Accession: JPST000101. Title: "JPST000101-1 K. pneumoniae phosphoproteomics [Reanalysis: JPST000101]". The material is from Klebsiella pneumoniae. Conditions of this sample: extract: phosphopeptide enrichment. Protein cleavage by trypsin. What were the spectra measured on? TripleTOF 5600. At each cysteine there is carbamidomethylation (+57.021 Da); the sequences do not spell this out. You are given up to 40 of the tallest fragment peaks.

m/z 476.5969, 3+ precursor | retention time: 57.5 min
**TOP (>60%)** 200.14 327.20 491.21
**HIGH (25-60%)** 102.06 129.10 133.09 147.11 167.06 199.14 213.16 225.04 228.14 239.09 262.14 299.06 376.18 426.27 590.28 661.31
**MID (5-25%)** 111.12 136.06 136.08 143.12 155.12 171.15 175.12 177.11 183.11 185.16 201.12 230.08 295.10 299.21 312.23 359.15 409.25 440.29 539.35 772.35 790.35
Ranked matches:
1. NLVVLVEAVDNDK: firm
Formula: C62H106N16O22
Theoretical neutral mass: 1426.7668 Da
Error: +1.5 ppm
Cleavages seen: 11 of 12
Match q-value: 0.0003
Neutral mass: 1426.769 Da
Peaks accounted for:
102.06	immonium E
129.10	y1-H2O
147.11	y1
171.15	internal VV-CO
185.16	internal LV-CO
199.14	internal VV
200.14	a2
213.16	internal LV
228.14	b2
230.08	internal DN
262.14	y2
299.21	a3
312.23	internal LVV
327.20	b3
359.15	y3-NH3
376.18	y3
409.25	b4-NH3
426.27	b4
491.21	y4
539.35	b5
590.28	y5
661.31	y6
772.35	y7-H2O
790.35	y7